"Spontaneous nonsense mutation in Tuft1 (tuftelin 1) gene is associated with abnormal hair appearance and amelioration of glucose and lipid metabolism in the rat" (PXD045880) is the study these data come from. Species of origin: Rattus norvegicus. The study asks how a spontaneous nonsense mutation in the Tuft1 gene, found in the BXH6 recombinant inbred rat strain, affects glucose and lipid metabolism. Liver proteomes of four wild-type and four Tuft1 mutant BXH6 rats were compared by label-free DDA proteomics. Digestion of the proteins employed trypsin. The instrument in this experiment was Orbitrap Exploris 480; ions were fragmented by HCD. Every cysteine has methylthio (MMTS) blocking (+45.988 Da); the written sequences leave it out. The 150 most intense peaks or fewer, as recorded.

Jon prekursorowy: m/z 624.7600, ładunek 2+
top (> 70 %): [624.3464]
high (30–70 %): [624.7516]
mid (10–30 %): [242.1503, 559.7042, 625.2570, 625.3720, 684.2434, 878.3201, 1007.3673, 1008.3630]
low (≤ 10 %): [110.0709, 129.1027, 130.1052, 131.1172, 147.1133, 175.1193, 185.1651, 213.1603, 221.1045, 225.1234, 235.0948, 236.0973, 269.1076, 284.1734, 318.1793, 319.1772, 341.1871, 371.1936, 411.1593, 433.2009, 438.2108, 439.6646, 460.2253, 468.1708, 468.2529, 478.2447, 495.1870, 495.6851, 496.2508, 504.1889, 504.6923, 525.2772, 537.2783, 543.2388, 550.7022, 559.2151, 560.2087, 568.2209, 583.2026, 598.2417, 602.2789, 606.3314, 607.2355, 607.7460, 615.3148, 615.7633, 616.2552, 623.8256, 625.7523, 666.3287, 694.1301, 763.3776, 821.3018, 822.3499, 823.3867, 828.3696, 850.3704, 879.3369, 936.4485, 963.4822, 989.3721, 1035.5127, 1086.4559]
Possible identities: {"LQEGHTDCSGR": "99%"}
Modified residues: only the fixed ones
Cleavages seen: 9 of 10
Protein: Scavenger receptor cysteine-rich type 1 protein M130 (Cd163, A0A0G2JVY2)
Residues whose order the peaks leave open: S9-G10
Labelled peaks:
- immonium H, 110.0709
- y1, 175.1193
- b2-NH3, 225.1234
- b2, 242.1503
- y3, 319.1772
- b3, 371.1936
- y7(2+), 411.1593
- y8(2+), 439.6646
- y4, 468.1708
- y9-H2O(2+), 495.1870
- y9-H2O(2+) 13C, 495.6851
- y9(2+), 504.1889
- y9(2+) 13C, 504.6923
- y10-H2O(2+), 559.2151
- y10-NH3(2+), 559.7042
- y10-NH3(2+) 13C, 560.2087
- y10(2+), 568.2209
- y5, 583.2026
- precursor-H2O(2+), 615.7633
- precursor-NH3(2+), 616.2552
- b6, 666.3287
- y6, 684.2434
- y7, 821.3018
- y8, 878.3201
- y9-H2O, 989.3721
- y9, 1007.3673
- y9 13C, 1008.3630